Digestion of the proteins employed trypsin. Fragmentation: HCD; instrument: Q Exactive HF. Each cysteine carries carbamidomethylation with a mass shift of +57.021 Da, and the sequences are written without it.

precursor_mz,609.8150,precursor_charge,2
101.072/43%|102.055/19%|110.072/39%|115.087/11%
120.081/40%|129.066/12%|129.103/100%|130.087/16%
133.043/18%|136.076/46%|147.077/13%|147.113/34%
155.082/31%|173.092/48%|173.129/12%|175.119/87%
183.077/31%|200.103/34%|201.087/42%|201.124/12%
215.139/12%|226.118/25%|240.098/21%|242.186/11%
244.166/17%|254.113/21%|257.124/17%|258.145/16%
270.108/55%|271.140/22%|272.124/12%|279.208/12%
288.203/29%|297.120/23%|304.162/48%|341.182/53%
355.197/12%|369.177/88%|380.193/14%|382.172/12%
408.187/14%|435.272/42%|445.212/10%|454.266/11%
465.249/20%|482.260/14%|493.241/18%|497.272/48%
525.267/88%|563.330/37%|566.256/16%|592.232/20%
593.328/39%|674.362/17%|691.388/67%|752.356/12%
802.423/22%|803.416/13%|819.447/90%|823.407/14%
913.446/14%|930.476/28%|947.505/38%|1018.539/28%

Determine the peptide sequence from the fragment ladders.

The precursor at m/z 609.8150 with charge 2+ has a neutral mass of 1217.615 Da.

y-ion series, C-terminus onward, starting at 19.018 (water plus a proton):
y1 175.119: +156.101 = R
y2 288.203: +113.084 = L/I
y3 435.272: +147.069 = F
y4 563.330: +128.058 = Q
y5 691.388: +128.058 = Q
y6 819.447: +128.059 = Q
y7 947.505: +128.058 = Q
y8 1018.539: +71.034 = A
Spacing between the final y ion and MH+: 200.08 = perhaps A + E (order unknown)

b ions read from the N-terminal end; the starting point is a proton (1.007):
b2 201.087: +200.080 = perhaps A + E (order unknown)
b3 272.124: +71.037 = A

That gives <gap 200.080>AQQQQFLR; these steps do not settle the rest. L is written for L/I.

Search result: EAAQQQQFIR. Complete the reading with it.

Gap 200.080 -> EA (200.080)
Peptide mass: 1217.615 Da (calculated).

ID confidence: almost certain
Fragment matches: [(175.119, "y1"), (288.203, "y2"), (435.272, "y3"), (563.330, "y4"), (691.388, "y5"), (819.447, "y6"), (947.505, "y7"), (1018.539, "y8"), (201.087, "b2"), (272.124, "b3"), (674.362, "y5-NH3"), (802.423, "y6-NH3"), (930.476, "y7-NH3"), (183.077, "b2-H2O"), (254.113, "b3-H2O"), (382.172, "b4-H2O"), (102.055, "a1"), (173.092, "a2"), (271.140, "internal AAQ"), (101.072, "imm. Q"), (120.081, "imm. F")]